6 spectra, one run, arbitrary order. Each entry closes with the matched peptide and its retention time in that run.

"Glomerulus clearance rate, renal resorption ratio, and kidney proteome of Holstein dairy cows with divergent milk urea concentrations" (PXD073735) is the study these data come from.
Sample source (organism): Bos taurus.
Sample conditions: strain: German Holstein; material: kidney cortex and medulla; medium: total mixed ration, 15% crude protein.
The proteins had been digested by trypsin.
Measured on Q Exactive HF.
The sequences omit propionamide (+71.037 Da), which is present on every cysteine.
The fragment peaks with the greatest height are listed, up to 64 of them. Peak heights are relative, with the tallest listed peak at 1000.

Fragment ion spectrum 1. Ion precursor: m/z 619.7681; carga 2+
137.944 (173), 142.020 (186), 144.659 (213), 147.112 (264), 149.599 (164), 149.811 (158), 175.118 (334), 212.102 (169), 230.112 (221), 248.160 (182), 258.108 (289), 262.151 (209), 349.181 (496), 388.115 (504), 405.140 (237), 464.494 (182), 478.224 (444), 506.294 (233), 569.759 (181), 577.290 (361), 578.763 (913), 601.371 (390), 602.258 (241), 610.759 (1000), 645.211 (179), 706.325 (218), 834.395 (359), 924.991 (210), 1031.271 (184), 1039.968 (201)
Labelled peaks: {"175.118": "y1", "230.112": "a2", "258.108": "b2", "262.151": "y2", "349.181": "y3", "388.115": "b3-NH3", "405.140": "b3", "478.224": "y4", "577.290": "y5", "610.759": "prec-H2O++", "645.211": "b5-NH3", "706.325": "y6", "834.395": "y7"}
Call: QEM[Oxidation]QEVQ[Deamidated]SSR [very high]
Retention time: 11.3 min

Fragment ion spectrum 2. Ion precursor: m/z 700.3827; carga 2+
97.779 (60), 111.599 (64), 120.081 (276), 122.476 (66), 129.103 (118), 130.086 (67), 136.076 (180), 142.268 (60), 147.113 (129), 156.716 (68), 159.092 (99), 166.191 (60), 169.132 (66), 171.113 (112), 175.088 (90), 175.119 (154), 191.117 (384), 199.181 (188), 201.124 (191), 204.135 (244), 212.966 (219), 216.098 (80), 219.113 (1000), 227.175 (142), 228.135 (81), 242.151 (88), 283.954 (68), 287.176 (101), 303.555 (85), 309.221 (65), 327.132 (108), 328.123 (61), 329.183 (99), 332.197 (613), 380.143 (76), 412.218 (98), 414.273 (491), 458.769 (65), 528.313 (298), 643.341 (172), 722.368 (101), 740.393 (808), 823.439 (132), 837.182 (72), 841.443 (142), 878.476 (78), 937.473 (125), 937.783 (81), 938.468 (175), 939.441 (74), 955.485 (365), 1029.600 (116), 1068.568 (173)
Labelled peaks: {"120.081": "imm. F", "129.103": "y1-H2O", "130.086": "y1-NH3", "147.113": "y1", "171.113": "int(LG)", "191.117": "a2", "199.181": "int(IL-CO)", "204.135": "y2", "216.098": "int(NT)", "219.113": "b2", "227.175": "int(IL)", "228.135": "int(LN)", "327.132": "int(PN[Deamidated]N)", "329.183": "int(LNT)", "332.197": "b3", "412.218": "y8-H2O++", "414.273": "y4", "528.313": "y5", "643.341": "y6", "740.393": "y7", "841.443": "y8", "937.473": "y9-H2O", "955.485": "y9", "1068.568": "y10"}
Call: AFILNTPN[Deamidated]NPLGK [high]; alternatively AFILNTPNN[Deamidated]PLGK [very low]
The fragments leave the site open.
Retention time: 71.2 min

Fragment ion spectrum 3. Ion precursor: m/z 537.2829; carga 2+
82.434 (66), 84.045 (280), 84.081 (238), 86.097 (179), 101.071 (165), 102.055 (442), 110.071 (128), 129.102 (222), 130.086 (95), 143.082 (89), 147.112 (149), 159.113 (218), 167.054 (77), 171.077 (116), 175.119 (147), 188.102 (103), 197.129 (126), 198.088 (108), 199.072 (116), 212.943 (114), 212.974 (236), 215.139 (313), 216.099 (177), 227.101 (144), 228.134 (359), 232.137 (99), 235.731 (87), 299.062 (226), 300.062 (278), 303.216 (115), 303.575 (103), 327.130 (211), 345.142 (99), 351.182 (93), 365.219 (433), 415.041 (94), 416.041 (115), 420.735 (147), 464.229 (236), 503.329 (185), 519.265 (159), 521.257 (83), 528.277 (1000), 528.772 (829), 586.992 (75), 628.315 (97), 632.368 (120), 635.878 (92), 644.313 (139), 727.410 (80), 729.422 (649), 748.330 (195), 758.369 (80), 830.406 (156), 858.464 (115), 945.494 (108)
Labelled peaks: {"84.045": "imm. E-H2O", "84.081": "imm. K-NH3", "86.097": "imm. L/I", "101.071": "a1", "102.055": "imm. E", "129.102": "y1-H2O", "130.086": "y1-NH3", "147.112": "y1", "188.102": "a2", "198.088": "b2-H2O", "199.072": "b2-NH3", "216.099": "b2", "227.101": "int(EP)", "303.216": "y2", "327.130": "b3-H2O", "345.142": "b3", "365.219": "y6++", "420.735": "y7-H2O++", "464.229": "b8++", "503.329": "y4", "528.277": "prec-H2O++", "528.772": "prec-NH3++", "632.368": "y5", "729.422": "y6", "858.464": "y7", "945.494": "y8"}
Call: QSEPESIRK [very high]
Retention time: 20.7 min

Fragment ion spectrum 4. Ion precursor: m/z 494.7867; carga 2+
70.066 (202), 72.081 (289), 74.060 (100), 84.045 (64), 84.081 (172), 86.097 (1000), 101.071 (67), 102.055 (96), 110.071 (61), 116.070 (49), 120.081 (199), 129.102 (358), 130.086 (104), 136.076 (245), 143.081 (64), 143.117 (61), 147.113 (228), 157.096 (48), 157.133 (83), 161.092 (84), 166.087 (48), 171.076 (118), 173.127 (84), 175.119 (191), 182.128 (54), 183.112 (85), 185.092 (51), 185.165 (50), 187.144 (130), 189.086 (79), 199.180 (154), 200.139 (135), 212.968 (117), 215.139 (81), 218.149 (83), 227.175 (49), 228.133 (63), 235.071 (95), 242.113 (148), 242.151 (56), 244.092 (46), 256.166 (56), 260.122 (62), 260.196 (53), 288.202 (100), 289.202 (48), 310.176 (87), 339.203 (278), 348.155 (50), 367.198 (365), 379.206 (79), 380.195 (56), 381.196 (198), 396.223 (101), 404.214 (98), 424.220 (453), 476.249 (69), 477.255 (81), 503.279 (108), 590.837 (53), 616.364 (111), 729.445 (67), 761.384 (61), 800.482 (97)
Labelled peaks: {"72.081": "imm. V", "74.060": "imm. T", "84.045": "imm. E-H2O", "84.081": "imm. K-NH3", "86.097": "imm. L/I", "102.055": "imm. E", "129.102": "y1-H2O", "130.086": "y1-NH3", "147.113": "y1", "161.092": "a2", "171.076": "b2-H2O", "189.086": "b2", "200.139": "y2-H2O", "218.149": "y2", "242.113": "b3-H2O", "260.122": "b3", "404.214": "y4", "503.279": "y5", "616.364": "y6", "729.445": "y7", "800.482": "y8"}
Call: STAILVGEAK [very high]
Retention time: 40.4 min

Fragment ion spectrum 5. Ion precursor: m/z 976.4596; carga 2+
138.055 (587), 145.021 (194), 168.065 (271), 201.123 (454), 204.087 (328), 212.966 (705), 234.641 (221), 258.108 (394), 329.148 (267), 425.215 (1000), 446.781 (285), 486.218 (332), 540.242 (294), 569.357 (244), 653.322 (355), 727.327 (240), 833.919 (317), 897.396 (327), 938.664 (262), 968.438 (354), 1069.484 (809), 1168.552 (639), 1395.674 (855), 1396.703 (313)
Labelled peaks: {"201.123": "a2", "258.108": "int(QE)", "329.148": "int(QEA)", "425.215": "y3", "486.218": "b4", "540.242": "y4", "653.322": "y5", "897.396": "y7", "968.438": "y8", "1069.484": "y9", "1168.552": "y10", "1395.674": "y13"}
Call: DIQEAGGIVTAEDLN[Deamidated]SYR [very high]
Retention time: 61.9 min

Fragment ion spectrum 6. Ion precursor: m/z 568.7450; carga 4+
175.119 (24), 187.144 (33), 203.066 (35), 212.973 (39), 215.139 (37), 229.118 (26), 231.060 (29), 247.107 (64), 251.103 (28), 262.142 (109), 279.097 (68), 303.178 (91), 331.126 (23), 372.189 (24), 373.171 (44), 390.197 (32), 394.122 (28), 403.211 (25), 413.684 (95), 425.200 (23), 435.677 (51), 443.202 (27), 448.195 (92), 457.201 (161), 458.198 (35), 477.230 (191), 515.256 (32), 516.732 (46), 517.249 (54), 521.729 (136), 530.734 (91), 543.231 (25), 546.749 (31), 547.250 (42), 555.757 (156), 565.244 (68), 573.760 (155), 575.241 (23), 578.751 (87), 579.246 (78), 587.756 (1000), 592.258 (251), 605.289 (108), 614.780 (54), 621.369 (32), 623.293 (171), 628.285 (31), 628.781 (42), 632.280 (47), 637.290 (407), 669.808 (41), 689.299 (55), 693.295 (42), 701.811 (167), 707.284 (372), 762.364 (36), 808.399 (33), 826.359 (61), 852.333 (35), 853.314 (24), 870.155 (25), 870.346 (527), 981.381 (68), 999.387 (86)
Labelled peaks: {"203.066": "int(DS)", "229.118": "int(VE)", "231.060": "int(DD)", "251.103": "int(YD-CO)", "262.142": "y2", "279.097": "int(YD)", "331.126": "int(DSQ)", "372.189": "y3-H2O", "373.171": "y3-NH3", "390.197": "y3", "394.122": "int(YDD)", "403.211": "b3", "413.684": "b7++", "425.200": "b11+++", "435.677": "y7++", "448.195": "b8-H2O++", "457.201": "b8++", "477.230": "y4", "517.249": "b4", "521.729": "b9-H2O++", "530.734": "b9++", "578.751": "b10-H2O++", "579.246": "b10-NH3++", "587.756": "b10++", "592.258": "y5", "628.285": "b11-H2O++", "628.781": "b11-NH3++", "632.280": "b5", "637.290": "b11++", "689.299": "b6", "693.295": "b12-NH3++", "701.811": "b12++", "707.284": "y6", "762.364": "b7-CH4SO", "826.359": "b7", "852.333": "y7-H2O", "853.314": "y7-NH3", "870.346": "y7", "981.381": "y8-H2O", "999.387": "y8"}
Call: RM[Oxidation]VNN[Deamidated]GHSFNVEYDDSQDK [high]
Retention time: 37.3 min